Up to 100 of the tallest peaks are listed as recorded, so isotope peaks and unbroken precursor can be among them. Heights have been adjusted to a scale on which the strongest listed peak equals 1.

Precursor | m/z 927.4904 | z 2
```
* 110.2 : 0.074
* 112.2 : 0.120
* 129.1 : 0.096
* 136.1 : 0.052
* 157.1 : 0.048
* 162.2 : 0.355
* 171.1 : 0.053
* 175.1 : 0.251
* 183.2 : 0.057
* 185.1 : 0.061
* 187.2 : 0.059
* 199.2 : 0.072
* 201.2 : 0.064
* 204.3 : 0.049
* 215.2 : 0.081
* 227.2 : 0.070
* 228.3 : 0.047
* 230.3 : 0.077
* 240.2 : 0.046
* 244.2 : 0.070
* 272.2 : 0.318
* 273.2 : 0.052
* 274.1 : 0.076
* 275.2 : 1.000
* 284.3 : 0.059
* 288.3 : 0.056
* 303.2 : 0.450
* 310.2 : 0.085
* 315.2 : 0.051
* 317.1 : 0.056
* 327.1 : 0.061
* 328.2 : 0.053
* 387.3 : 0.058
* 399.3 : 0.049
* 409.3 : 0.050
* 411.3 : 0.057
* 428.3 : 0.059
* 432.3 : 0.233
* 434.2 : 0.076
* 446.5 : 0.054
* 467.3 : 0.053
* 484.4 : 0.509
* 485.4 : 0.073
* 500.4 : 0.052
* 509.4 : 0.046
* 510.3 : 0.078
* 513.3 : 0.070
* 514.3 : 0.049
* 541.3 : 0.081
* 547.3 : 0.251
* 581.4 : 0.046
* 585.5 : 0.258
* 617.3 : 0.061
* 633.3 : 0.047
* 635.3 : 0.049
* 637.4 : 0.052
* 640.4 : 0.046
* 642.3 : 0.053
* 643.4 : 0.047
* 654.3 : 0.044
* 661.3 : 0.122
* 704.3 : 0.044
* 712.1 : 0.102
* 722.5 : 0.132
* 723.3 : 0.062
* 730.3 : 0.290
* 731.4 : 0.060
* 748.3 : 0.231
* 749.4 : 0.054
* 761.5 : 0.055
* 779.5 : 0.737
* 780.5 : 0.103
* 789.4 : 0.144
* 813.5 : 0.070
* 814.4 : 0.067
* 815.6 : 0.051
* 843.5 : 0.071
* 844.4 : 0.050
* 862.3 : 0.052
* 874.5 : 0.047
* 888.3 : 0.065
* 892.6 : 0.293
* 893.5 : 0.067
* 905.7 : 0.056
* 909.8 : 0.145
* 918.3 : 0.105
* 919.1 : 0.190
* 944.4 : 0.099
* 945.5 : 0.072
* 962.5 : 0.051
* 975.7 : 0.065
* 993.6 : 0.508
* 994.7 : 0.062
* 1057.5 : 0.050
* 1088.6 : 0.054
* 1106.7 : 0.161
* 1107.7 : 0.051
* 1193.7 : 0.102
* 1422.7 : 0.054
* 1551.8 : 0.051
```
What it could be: {"[+42.0106]-IFEDNSLTIGHTPLVR": "moderate, 75%", "another sequence or form": "very low, 25%"}
Precursor neutral mass: 1852.966 Da
Ions assigned:
m/z 110.2: immonium H
m/z 157.1: y1-H2O
m/z 175.1: y1
m/z 274.1: y2
m/z 275.2: a2
m/z 303.2: b2
m/z 387.3: y3
m/z 432.3: b3
m/z 467.3: y4-NH3
m/z 484.4: y4
m/z 485.4: y4 M+1
m/z 547.3: b4
m/z 585.5: y5
m/z 633.3: a5
m/z 661.3: b5
m/z 712.1: y13²⁺
m/z 722.5: y6
m/z 723.3: y6 M+1
m/z 730.3: b6-H2O
m/z 748.3: b6
m/z 749.4: b6 M+1
m/z 761.5: y7-H2O
m/z 779.5: y7
m/z 780.5: y7 M+1
m/z 843.5: b7-H2O
m/z 874.5: y8-H2O
m/z 892.6: y8
m/z 893.5: y8 M+1
m/z 918.3: prec-H2O²⁺
m/z 944.4: b8-H2O
m/z 962.5: b8
m/z 975.7: y9-H2O
m/z 993.6: y9
m/z 994.7: y9 M+1
m/z 1057.5: b9-H2O
m/z 1106.7: y10
m/z 1107.7: y10 M+1
m/z 1193.7: y11
m/z 1551.8: y14

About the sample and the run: Recorded for this sample: organism: Salmonella enterica serovar Typhimurium; material: cells; medium: M9CA medium with glucose. Digest: trypsin. Spectra from Orbitrap Fusion Lumos. Expect fragment mass errors of up to 0.5 m/z.